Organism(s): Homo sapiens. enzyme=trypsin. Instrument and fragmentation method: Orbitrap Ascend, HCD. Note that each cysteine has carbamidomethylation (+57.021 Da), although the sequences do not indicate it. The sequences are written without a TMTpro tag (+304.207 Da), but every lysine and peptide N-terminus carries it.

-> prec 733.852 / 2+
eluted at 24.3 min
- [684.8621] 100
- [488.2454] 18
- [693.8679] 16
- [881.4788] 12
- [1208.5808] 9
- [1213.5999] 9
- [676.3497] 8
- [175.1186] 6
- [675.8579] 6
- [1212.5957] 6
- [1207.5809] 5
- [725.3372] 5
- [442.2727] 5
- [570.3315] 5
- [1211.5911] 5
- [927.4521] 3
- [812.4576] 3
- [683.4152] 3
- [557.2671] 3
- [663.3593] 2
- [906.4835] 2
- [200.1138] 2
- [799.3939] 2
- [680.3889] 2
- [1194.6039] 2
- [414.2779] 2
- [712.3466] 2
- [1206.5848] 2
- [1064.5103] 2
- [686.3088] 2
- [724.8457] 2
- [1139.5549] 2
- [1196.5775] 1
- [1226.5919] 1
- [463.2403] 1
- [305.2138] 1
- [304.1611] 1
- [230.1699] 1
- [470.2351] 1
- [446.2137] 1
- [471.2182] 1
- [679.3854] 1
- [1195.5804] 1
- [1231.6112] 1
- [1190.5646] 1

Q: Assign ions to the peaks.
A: y1 +R = 175.1186 | y2 +E = 304.1611 | y4 +PS = 488.2454 | b1 +H = 442.2727 | b2 +Q = 570.3315 | b3 +I = 683.4152 | b4 +E = 812.4576 | y4-H2O = 470.2351 | y4-NH3 = 471.2182 | y5-H3PO4 = 557.2671 | y6-H3PO4 = 686.3088 | y7-H3PO4 = 799.3939 | y8-H3PO4 = 927.4521 | b5-H3PO4 = 881.4788 | b8-H3PO4 = 1194.6039 | a1 = 414.2779 | parent-H3PO4(2+) = 684.8621 | parent-H2O(2+) = 724.8457 | parent-NH3(2+) = 725.3372 | intact tag = 305.2138

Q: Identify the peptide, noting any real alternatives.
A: HQIES(ph)PSER
Assignment confidence: secure, 99%

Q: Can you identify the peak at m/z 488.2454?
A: Ion: y4. m/z: 488.2454. Corresponds to the last 4 residues (PSER), charge 1+.

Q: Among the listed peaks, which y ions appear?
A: y1, y2 and y4.